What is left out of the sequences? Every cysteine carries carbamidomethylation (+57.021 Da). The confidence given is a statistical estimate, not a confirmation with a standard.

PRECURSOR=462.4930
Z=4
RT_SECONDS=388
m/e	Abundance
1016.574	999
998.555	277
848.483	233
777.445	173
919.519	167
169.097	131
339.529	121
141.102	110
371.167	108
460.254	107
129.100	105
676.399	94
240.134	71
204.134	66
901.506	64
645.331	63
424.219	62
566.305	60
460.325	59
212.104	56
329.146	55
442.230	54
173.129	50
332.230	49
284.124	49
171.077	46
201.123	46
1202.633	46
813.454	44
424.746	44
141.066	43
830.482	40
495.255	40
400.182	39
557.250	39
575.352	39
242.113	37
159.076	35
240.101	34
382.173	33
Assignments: y2 204.134 | y3 332.230 | y4 460.325 | y5 575.352 | y6 676.399 | y7 777.445 | y8 848.483 | y8++ 424.746 | y9 919.519 | y10 1016.574 | y10+++ 339.529 | y11++ 566.305 | y12 1202.633 | b2 201.123 | y9-H2O 901.506 | y10-H2O 998.555 | b5-H2O 442.230 | a2 173.129 | internal SA-H2O 141.066 | internal PA-CO 141.102 | internal SA 159.076 | internal PA 169.097 | internal PAA 240.134 | internal ADP 284.124
Candidates, best first: {"LSTSAANADPAATTDKKGK": "99%"}
Modifications: none; Elemental formula: C76H131N23O30; Mass error: -0.2 ppm; Intensity explained: 77%; Bond coverage: 12 of 18; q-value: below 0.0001; Protein match: Uncharacterized protein (SMACR_01839, A0A8S9A0M4); Location: 61-79

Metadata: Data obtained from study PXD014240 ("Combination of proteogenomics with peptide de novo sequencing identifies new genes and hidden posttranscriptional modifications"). The specimen is from Sordaria macrospora. Sample conditions: strain: R19027 (wild type); genotype: wild type; genome: PRJNA391581; material: mycelium; time: 7 days; medium: BMM liquid medium; method: trypsin digestion, pH 8. For digestion, trypsin was used.